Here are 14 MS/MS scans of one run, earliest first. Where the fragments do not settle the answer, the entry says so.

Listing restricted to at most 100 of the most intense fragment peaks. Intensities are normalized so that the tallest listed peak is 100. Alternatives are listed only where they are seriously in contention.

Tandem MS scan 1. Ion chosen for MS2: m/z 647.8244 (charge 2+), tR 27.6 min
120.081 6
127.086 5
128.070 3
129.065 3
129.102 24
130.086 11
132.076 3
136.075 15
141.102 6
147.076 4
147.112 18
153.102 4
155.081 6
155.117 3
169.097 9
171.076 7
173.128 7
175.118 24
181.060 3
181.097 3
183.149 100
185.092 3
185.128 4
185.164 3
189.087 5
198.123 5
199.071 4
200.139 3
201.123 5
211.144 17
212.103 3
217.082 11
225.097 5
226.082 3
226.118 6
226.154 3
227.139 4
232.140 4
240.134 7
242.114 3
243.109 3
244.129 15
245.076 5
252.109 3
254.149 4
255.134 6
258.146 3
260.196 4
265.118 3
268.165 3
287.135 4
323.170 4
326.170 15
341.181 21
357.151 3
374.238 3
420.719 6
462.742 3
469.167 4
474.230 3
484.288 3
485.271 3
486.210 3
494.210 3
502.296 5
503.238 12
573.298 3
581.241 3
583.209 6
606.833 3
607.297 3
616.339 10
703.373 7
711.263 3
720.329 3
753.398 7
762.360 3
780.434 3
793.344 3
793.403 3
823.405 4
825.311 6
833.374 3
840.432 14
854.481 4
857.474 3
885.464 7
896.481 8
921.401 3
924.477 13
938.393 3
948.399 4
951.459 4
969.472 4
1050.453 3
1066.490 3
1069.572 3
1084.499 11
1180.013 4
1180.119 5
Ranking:
1. [Delta:H(2)C(2)]-ALDESHNQNLK, 85%
Ions assigned: 129.102 [y1-H2O], 130.086 [y1-NH3], 147.112 [y1], 183.149 [a2], 211.144 [b2], 260.196 [y2], 326.170 [b3], 357.151 [internal NQN], 374.238 [y3], 420.719 [y7++], 469.167 [internal DESH], 484.288 [y4-H2O], 485.271 [y4-NH3], 494.210 [internal HNQN], 502.296 [y4], 616.339 [y5], 753.398 [y6], 793.344 [b7], 823.405 [y7-NH3], 840.432 [y7], 921.401 [b8], 951.459 [y8-H2O], 969.472 [y8], 1066.490 [y9-H2O], 1084.499 [y9]

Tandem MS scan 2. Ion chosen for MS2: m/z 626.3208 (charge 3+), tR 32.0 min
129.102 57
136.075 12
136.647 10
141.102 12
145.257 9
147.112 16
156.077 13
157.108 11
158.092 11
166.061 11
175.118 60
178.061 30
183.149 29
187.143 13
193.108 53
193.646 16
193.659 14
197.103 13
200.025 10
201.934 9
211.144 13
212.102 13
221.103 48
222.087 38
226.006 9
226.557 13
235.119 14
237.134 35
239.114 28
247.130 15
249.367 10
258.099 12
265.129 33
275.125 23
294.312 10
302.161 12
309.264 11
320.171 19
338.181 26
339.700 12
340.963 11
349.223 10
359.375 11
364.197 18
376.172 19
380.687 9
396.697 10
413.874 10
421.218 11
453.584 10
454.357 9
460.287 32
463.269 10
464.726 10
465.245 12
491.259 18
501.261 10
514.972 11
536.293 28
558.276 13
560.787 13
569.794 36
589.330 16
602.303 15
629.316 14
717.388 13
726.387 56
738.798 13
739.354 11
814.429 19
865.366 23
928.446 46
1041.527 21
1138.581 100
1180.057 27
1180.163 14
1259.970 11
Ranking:
1. [Delta:H(2)C(2)]-THVTHHPISDHEATLR, 20%
2. [Delta:H(2)C(2)]-THVTHHPLSDHEATLR, 20%
Ions assigned for the first candidate: 157.108 [y1-H2O], 158.092 [y1-NH3], 175.118 [y1], 237.134 [a2], 265.129 [b2], 320.171 [internal HVT-H2O], 338.181 [internal HVT], 364.197 [b3], 376.172 [internal THH], 460.287 [y4], 464.726 [y8++], 465.245 [b4], 560.787 [y10-H2O++], 569.794 [y10++], 589.330 [y5], 602.303 [b5], 629.316 [y11-H2O++], 726.387 [y6], 739.354 [b6], 928.446 [y8], 1041.527 [y9], 1138.581 [y10]

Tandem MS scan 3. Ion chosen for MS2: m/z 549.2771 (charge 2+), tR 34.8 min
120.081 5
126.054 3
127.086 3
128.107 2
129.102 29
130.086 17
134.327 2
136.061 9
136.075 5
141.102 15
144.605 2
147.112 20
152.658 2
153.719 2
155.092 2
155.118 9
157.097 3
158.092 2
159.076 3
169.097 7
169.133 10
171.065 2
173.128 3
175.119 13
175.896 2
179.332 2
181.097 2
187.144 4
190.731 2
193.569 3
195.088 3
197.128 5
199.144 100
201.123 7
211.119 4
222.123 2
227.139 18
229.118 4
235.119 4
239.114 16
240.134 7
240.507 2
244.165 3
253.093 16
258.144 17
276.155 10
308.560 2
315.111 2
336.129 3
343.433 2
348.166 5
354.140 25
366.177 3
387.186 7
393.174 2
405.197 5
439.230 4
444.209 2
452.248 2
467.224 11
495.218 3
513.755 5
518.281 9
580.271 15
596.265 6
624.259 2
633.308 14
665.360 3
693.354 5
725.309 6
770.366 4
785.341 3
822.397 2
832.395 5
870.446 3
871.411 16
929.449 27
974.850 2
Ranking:
1. [Delta:H(2)C(2)]-SITHDIEEK, 85%
Ions assigned: 129.102 [y1-H2O], 130.086 [y1-NH3], 147.112 [y1], 199.144 [a2], 201.123 [internal DI-CO], 211.119 [internal TH-CO], 227.139 [b2], 229.118 [internal DI], 239.114 [internal TH], 253.093 [internal HD], 258.144 [y2-H2O], 276.155 [y2], 336.129 [internal THD-H2O], 354.140 [internal THD], 366.177 [internal HDI], 387.186 [y3-H2O], 405.197 [y3], 467.224 [internal ITHD], 495.218 [internal HDIE], 518.281 [y4], 580.271 [b5], 633.308 [y5], 665.360 [a6], 693.354 [b6], 770.366 [y6], 822.397 [b7], 871.411 [y7]

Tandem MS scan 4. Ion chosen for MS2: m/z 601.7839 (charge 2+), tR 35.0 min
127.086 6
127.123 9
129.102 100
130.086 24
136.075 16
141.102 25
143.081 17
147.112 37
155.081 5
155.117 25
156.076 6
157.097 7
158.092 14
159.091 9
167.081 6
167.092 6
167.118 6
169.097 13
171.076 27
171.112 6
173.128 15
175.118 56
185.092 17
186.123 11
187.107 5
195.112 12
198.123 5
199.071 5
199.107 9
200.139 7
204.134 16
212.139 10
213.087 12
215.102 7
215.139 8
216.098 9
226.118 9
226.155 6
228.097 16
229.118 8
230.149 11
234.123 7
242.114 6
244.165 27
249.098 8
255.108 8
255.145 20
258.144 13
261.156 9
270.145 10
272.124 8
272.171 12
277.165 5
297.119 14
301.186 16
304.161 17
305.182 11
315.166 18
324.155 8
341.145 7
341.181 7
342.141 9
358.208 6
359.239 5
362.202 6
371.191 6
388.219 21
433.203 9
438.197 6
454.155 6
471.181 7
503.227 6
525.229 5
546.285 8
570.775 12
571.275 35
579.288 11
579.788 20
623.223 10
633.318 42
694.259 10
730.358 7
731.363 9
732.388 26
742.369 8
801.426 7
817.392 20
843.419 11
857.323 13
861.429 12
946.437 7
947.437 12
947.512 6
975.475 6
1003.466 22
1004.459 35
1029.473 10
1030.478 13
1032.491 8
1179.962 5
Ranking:
1. [Delta:H(2)C(2)]-SGGNEVSIEER, 85%
Ions assigned: 143.081 [a2], 158.092 [y1-NH3], 171.076 [b2], 175.118 [y1], 228.097 [b3], 304.161 [y2], 342.141 [b4], 433.203 [y3], 454.155 [b5-NH3], 471.181 [b5], 546.285 [y4], 633.318 [y5], 732.388 [y6], 843.419 [y7-H2O], 861.429 [y7], 975.475 [y8], 1032.491 [y9]

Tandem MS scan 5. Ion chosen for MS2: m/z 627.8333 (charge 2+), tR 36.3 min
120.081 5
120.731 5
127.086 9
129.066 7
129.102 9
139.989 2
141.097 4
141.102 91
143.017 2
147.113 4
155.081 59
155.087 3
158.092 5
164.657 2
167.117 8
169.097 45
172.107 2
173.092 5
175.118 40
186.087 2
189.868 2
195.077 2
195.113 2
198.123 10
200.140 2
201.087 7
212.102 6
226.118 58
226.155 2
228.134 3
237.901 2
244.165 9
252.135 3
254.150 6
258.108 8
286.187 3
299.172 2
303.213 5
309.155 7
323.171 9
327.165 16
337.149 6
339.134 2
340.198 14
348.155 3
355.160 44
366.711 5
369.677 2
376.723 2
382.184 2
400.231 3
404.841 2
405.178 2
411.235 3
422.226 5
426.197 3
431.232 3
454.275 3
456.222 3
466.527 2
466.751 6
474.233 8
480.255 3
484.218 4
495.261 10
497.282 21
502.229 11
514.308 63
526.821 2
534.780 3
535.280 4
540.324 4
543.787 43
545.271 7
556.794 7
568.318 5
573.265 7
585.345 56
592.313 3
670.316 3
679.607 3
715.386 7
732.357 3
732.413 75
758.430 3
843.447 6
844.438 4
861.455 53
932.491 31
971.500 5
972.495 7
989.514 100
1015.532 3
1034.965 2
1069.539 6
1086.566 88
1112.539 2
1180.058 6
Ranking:
1. [Delta:H(2)C(2)]-AAPGAEFAPNKR, 80%
Ions assigned: 120.081 [immonium F], 127.086 [internal PG-CO], 129.066 [internal GA], 141.102 [a2], 155.081 [internal PG], 158.092 [y1-NH3], 169.097 [b2], 173.092 [internal AE-CO], 175.118 [y1], 201.087 [internal AE], 212.102 [internal PN], 226.118 [internal APG], 258.108 [internal GAE], 286.187 [y2-NH3], 303.213 [y2], 323.171 [b4], 340.198 [internal PNK], 348.155 [internal AEF], 355.160 [internal PGAE], 366.711 [y6++], 400.231 [y3-NH3], 405.178 [internal GAEF], 411.235 [internal APNK], 422.226 [y7-H2O++], 431.232 [y7++], 466.751 [y8++], 495.261 [y9++], 497.282 [y4-NH3], 502.229 [internal PGAEF], 514.308 [y4], 534.780 [y10-H2O++], 535.280 [y10-H2O++ 13C], 543.787 [y10++], 568.318 [y5-NH3], 573.265 [internal PGAEFA], 585.345 [y5], 670.316 [b7], 715.386 [y6-NH3], 732.413 [y6], 843.447 [y7-H2O], 861.455 [y7], 932.491 [y8], 971.500 [y9-H2O], 972.495 [y9-NH3], 989.514 [y9], 1069.539 [y10-NH3], 1086.566 [y10]

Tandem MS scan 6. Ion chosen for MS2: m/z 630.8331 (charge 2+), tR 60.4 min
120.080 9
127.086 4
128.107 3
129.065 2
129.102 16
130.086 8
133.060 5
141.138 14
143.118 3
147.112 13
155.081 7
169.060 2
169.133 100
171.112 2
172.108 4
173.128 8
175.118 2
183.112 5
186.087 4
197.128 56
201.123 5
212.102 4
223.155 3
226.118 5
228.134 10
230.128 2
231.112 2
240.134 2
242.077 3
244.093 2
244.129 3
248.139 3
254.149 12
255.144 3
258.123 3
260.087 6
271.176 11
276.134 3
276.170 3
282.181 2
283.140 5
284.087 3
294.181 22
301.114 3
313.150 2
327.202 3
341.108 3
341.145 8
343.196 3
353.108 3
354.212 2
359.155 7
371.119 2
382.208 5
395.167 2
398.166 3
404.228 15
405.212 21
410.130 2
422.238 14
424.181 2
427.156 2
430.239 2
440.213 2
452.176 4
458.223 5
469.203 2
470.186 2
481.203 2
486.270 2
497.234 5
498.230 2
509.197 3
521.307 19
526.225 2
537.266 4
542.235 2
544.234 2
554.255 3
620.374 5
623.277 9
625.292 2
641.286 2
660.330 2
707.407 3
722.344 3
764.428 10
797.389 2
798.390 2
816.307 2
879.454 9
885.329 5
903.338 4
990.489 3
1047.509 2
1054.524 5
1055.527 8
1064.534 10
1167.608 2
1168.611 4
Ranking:
1. [Delta:H(2)C(2)]-VAGQDGSVVQFK, 85%
Ions assigned: 120.080 [immonium F], 129.065 [internal AG], 129.102 [y1-H2O], 130.086 [y1-NH3], 147.112 [y1], 169.133 [a2], 186.087 [internal GQ], 197.128 [b2], 226.118 [internal GSV-H2O], 228.134 [internal VQ], 242.077 [internal DGS-H2O], 244.093 [internal QD], 244.129 [internal GSV], 248.139 [internal QF-CO], 254.149 [b3], 260.087 [internal DGS], 276.134 [internal QF], 276.170 [y2-H2O], 294.181 [y2], 301.114 [internal GQD], 327.202 [internal VVQ], 343.196 [internal GSVV], 354.212 [a4], 359.155 [internal DGSV], 382.208 [b4], 404.228 [y3-H2O], 405.212 [y3-NH3], 422.238 [y3], 497.234 [b5], 521.307 [y4], 554.255 [b6], 620.374 [y5], 623.277 [b7-H2O], 641.286 [b7], 707.407 [y6], 722.344 [b8-H2O], 764.428 [y7], 879.454 [y8], 990.489 [y9-NH3], 1047.509 [y10-NH3], 1064.534 [y10]

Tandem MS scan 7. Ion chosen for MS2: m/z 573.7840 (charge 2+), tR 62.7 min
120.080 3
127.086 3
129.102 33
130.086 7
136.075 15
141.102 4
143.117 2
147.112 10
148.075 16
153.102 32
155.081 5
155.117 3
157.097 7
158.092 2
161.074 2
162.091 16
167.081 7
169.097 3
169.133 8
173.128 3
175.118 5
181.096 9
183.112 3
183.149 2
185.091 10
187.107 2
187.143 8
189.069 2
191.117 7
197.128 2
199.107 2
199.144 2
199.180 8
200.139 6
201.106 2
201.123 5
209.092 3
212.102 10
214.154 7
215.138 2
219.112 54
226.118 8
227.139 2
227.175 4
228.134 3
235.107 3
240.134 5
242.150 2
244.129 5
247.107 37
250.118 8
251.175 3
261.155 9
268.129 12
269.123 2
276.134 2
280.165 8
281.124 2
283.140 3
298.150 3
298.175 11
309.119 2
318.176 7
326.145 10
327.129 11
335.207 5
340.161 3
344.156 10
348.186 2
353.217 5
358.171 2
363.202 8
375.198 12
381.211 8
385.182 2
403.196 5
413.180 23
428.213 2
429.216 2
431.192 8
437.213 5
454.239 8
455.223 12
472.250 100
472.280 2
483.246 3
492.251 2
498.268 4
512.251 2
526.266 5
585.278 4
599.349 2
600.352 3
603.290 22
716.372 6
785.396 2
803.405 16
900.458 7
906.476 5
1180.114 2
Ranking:
1. [Delta:H(2)C(2)]-YGPSLMPGGNK, 85%
Ions assigned: 127.086 [internal GP-CO], 129.102 [y1-H2O], 130.086 [y1-NH3], 136.075 [immonium Y], 147.112 [y1], 155.081 [internal GP], 157.097 [internal PS-CO], 162.091 [a1], 167.081 [internal PS-H2O], 173.128 [internal SL-CO], 183.112 [internal SL-H2O], 185.091 [internal PS], 201.123 [internal SL], 212.102 [internal PGG], 219.112 [a2], 244.129 [y2-NH3], 247.107 [b2], 261.155 [y2], 280.165 [internal PSL-H2O], 298.175 [internal PSL], 318.176 [y3], 326.145 [b3-H2O], 344.156 [b3], 358.171 [y4-NH3], 375.198 [y4], 403.196 [a4], 413.180 [b4-H2O], 429.216 [internal PSLM], 431.192 [b4], 455.223 [y5-NH3], 472.250 [y5], 526.266 [b5-H2O], 603.290 [y6], 716.372 [y7], 785.396 [y8-H2O], 803.405 [y8], 900.458 [y9]

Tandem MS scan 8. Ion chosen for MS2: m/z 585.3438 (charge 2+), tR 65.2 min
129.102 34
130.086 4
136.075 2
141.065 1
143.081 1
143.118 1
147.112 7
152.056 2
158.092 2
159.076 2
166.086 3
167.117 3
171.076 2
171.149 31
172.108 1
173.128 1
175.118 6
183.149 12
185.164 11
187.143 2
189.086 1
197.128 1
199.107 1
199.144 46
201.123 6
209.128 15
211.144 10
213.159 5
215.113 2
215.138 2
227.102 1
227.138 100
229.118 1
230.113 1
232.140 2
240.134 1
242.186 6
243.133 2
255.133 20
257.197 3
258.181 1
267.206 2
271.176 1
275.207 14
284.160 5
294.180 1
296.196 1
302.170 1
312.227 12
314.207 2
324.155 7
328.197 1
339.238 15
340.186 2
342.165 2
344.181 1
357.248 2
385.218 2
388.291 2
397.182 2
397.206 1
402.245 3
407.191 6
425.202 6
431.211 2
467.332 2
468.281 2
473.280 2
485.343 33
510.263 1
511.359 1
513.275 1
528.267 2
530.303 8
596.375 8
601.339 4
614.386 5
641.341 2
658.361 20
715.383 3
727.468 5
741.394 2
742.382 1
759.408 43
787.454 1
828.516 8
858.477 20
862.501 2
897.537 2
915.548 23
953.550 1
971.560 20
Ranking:
1. [Delta:H(2)C(2)]-DLSTIEPLKK, 40%
2. [Delta:H(2)C(2)]-DISTLEPLKK, 40%
Ions assigned for the first candidate: 129.102 [y1-H2O], 130.086 [y1-NH3], 147.112 [y1], 227.138 [a2], 255.133 [b2], 257.197 [y2-H2O], 258.181 [y2-NH3], 275.207 [y2], 284.160 [internal LST-H2O], 302.170 [internal LST], 324.155 [b3-H2O], 339.238 [internal PLK], 340.186 [internal IEP], 342.165 [b3], 344.181 [internal TIE], 388.291 [y3], 425.202 [b4-H2O], 431.211 [internal STIE], 467.332 [y4-H2O], 468.281 [internal EPLK], 485.343 [y4], 596.375 [y5-H2O], 614.386 [y5], 727.468 [y6], 828.516 [y7], 897.537 [y8-H2O], 915.548 [y8]

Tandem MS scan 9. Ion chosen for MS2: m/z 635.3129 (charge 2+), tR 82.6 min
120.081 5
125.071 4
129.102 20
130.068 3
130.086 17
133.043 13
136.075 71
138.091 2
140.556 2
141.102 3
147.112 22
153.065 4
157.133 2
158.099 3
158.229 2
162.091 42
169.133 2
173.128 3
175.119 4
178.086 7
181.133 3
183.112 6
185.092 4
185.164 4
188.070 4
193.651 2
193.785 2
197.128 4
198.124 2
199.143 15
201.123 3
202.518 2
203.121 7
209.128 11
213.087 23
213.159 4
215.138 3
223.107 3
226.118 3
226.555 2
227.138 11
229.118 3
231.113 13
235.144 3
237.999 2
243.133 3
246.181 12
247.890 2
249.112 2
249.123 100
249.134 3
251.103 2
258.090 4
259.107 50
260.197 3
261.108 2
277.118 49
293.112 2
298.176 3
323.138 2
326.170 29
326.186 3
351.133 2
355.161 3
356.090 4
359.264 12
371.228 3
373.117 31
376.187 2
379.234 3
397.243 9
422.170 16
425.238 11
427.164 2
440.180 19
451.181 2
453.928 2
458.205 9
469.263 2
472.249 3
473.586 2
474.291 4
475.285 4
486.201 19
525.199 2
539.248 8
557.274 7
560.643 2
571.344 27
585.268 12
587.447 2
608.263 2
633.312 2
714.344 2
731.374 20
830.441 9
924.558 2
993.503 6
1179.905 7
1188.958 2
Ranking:
1. [Delta:H(2)C(2)]-YSYVC[Carbamidomethyl]PDLVK, 85%
Ions assigned: 129.102 [y1-H2O], 130.086 [y1-NH3], 133.043 [immonium C(cam)], 136.075 [immonium Y], 147.112 [y1], 162.091 [a1], 185.092 [internal PD-CO], 185.164 [internal LV-CO], 201.123 [internal DL-CO], 213.087 [internal PD], 213.159 [internal LV], 223.107 [internal SY-CO], 229.118 [internal DL], 246.181 [y2], 249.123 [a2], 251.103 [internal SY], 258.090 [internal C[Carbamidomethyl]P], 259.107 [b2-H2O], 277.118 [b2], 326.170 [internal PDL], 359.264 [y3], 373.117 [internal C[Carbamidomethyl]PD], 422.170 [b3-H2O], 425.238 [internal PDLV], 440.180 [b3], 474.291 [y4], 486.201 [internal C[Carbamidomethyl]PDL], 539.248 [b4], 571.344 [y5], 714.344 [y6-NH3], 731.374 [y6], 830.441 [y7], 993.503 [y8]

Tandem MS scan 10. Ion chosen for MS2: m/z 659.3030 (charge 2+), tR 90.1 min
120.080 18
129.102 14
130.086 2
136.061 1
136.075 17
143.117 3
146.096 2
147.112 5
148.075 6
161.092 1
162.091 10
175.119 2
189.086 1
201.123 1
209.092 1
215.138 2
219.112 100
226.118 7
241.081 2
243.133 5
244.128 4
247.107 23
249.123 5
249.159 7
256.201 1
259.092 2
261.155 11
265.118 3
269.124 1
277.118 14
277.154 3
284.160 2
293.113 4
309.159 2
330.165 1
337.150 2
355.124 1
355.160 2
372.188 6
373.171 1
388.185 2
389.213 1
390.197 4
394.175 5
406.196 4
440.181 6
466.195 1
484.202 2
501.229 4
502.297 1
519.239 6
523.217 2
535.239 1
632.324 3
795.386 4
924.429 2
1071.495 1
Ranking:
1. [Delta:H(2)C(2)]-GYFEYIEENK, 85%
Ions assigned: 120.080 [immonium F], 129.102 [y1-H2O], 130.086 [y1-NH3], 136.075 [immonium Y], 147.112 [y1], 215.138 [internal IE-CO], 219.112 [a2], 241.081 [internal EE-H2O], 243.133 [internal IE], 244.128 [y2-NH3], 247.107 [b2], 249.123 [internal FE-CO], 249.159 [internal YI-CO], 259.092 [internal EE], 261.155 [y2], 265.118 [internal EY-CO], 277.118 [internal FE], 277.154 [internal YI], 293.113 [internal EY], 372.188 [y3-H2O], 373.171 [y3-NH3], 388.185 [internal EYI-H2O], 390.197 [y3], 394.175 [b3], 406.196 [internal EYI], 440.181 [internal YFE], 501.229 [y4-H2O], 519.239 [y4], 523.217 [b4], 535.239 [internal EYIE], 632.324 [y5], 795.386 [y6], 924.429 [y7], 1071.495 [y8]

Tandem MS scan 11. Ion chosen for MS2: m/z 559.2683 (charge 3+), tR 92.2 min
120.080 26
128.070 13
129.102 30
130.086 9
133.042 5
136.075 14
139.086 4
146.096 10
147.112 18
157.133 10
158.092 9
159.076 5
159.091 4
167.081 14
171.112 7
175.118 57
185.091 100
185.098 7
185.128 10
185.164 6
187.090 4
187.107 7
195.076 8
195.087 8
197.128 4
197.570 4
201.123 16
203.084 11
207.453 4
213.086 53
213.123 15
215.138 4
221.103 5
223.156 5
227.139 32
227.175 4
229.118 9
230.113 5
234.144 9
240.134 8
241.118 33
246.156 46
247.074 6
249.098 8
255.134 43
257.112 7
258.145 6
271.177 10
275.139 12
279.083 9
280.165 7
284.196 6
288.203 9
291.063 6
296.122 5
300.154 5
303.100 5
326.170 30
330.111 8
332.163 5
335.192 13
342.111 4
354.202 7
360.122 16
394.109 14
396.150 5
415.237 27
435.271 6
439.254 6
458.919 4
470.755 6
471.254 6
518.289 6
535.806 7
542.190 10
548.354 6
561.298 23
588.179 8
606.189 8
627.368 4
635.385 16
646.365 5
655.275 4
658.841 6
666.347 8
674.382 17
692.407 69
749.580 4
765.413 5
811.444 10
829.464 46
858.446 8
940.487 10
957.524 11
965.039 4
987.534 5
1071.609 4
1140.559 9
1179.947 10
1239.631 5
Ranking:
1. [Delta:H(2)C(2)]-GEM[Oxidation]MDLQHGSLFLR, 85%
Ions assigned: 120.080 [immonium F], 158.092 [y1-NH3], 175.118 [y1], 185.091 [a2], 195.076 [b2-H2O], 195.087 [internal HG], 201.123 [internal SL], 213.086 [b2], 229.118 [internal DL], 240.134 [internal GSL-H2O], 247.074 [internal MD], 258.145 [internal GSL], 271.177 [y2-NH3], 279.083 [internal M[Oxidation]M], 288.203 [y2], 296.122 [b3-CH4SO], 342.111 [b3-H2O], 360.122 [b3], 394.109 [internal M[Oxidation]MD], 415.237 [y7++], 435.271 [y3], 470.755 [y8-NH3++], 471.254 [y8-NH3++ 13C], 535.806 [y9++], 542.190 [b5-CH4SO], 548.354 [y4], 588.179 [b5-H2O], 606.189 [b5], 635.385 [y5], 655.275 [b6-CH4SO], 658.841 [y11++], 692.407 [y6], 829.464 [y7], 957.524 [y8]

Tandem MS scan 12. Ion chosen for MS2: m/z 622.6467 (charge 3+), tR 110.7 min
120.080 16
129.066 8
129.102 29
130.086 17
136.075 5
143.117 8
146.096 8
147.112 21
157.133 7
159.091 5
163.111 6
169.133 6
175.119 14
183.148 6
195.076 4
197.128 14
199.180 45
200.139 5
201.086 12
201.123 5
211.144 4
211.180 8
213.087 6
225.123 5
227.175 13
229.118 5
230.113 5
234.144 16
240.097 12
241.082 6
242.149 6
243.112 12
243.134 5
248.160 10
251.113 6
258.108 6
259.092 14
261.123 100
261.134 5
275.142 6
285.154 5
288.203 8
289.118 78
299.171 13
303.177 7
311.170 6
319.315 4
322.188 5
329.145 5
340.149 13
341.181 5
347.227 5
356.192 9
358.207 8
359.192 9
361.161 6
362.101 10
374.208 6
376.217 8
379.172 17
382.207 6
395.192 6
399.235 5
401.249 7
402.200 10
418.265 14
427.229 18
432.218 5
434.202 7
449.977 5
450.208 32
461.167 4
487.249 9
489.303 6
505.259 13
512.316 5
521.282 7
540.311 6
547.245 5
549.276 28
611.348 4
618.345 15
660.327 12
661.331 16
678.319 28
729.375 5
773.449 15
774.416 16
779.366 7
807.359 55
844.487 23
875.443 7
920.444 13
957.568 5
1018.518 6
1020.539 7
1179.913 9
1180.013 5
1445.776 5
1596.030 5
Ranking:
1. [Delta:H(2)C(2)]-HSQAVEELAEQLEQTK, 85%
Ions assigned: 129.102 [y1-H2O], 130.086 [y1-NH3], 147.112 [y1], 248.160 [y2], 251.113 [b2], 275.142 [b5++], 299.171 [internal QAV], 329.145 [internal AEQ], 358.207 [y3-H2O], 359.192 [y3-NH3], 361.161 [b3-H2O], 376.217 [y3], 379.172 [b3], 450.208 [b4], 487.249 [y4-H2O], 505.259 [y4], 521.282 [y9-H2O++], 549.276 [b5], 618.345 [y5], 678.319 [b6], 729.375 [y6-NH3], 779.366 [a7], 807.359 [b7], 875.443 [y7], 920.444 [b8]

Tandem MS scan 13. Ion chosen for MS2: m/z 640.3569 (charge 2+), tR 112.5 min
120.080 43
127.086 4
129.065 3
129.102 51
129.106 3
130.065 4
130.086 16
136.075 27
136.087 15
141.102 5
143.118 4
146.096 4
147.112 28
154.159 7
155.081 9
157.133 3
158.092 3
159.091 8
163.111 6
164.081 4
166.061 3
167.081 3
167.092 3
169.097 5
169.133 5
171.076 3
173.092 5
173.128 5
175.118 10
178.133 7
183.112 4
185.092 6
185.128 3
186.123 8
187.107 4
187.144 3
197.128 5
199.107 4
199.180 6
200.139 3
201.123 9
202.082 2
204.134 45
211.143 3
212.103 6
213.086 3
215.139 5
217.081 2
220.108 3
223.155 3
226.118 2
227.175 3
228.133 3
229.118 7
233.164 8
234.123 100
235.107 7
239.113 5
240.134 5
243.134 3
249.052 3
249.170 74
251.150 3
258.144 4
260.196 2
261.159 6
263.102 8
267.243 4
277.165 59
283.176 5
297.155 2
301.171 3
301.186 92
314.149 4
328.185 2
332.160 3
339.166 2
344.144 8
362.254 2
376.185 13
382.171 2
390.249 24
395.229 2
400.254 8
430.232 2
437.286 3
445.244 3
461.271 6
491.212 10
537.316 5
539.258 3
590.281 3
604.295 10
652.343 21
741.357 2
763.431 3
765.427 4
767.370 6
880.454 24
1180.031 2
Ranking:
1. [Delta:H(2)C(2)]-IHLFDIDVPGK, 90%
Ions assigned: 120.080 [immonium F], 127.086 [internal PG-CO], 129.102 [y1-H2O], 130.086 [y1-NH3], 147.112 [y1], 155.081 [internal PG], 169.133 [internal VP-CO], 186.123 [y2-H2O], 187.107 [y2-NH3], 197.128 [internal VP], 201.123 [internal DI-CO], 204.134 [y2], 223.155 [internal HL-CO], 229.118 [internal DI], 233.164 [internal LF-CO], 235.107 [internal FD-CO], 249.170 [a2], 251.150 [internal HL], 258.144 [y5++], 261.159 [internal LF], 263.102 [internal FD], 277.165 [b2], 283.176 [y3-H2O], 301.186 [y3], 328.185 [internal IDV], 344.144 [internal DID], 362.254 [a3], 376.185 [internal LFD], 390.249 [b3], 400.254 [y4], 491.212 [internal FDID], 537.316 [b4], 652.343 [b5], 765.427 [b6], 880.454 [b7]

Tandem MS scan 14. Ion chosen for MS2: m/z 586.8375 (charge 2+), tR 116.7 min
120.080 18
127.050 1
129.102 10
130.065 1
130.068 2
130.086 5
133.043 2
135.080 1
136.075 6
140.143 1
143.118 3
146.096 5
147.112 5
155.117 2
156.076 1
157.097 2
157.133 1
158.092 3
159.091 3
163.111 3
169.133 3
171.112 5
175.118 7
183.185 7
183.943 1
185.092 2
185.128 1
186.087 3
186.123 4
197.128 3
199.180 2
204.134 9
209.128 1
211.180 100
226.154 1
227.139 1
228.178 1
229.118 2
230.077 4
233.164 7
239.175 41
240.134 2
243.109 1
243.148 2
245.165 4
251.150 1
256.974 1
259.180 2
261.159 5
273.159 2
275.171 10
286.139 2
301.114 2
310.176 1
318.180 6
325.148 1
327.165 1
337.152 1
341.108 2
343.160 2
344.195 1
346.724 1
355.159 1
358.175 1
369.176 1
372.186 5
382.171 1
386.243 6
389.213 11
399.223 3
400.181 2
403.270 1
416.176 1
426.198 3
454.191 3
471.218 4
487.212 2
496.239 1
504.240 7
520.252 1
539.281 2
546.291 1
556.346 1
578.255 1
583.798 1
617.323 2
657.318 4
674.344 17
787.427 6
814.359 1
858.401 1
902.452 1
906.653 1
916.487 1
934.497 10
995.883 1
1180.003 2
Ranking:
1. [Delta:H(2)C(2)]-LVFLGLDNAGK, 85%
Ions assigned: 120.080 [immonium F], 129.102 [y1-H2O], 130.086 [y1-NH3], 143.118 [internal LG-CO], 147.112 [y1], 158.092 [internal NA-CO], 171.112 [internal LG], 186.087 [internal NA], 186.123 [y2-H2O], 204.134 [y2], 211.180 [a2], 229.118 [internal LD], 230.077 [internal DN], 233.164 [internal FL-CO], 239.175 [b2], 243.109 [internal NAG], 261.159 [internal FL], 275.171 [y3], 286.139 [internal GLD], 301.114 [internal DNA], 318.180 [internal FLG], 343.160 [internal LDN], 372.186 [y4-NH3], 386.243 [b3], 389.213 [y4], 399.223 [internal LGLD], 400.181 [internal GLDN], 487.212 [y5-NH3], 504.240 [y5], 556.346 [b5], 617.323 [y6], 657.318 [y7-NH3], 674.344 [y7], 787.427 [y8], 916.487 [y9-H2O], 934.497 [y9]

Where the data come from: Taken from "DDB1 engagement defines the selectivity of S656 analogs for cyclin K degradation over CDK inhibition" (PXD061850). The sample was obtained from Homo sapiens. The sample: strain: OCI-AML5; material: cells. The enzyme used for digestion was trypsin. Mass spectrometer: Q Exactive HF. Fragmentation method: HCD.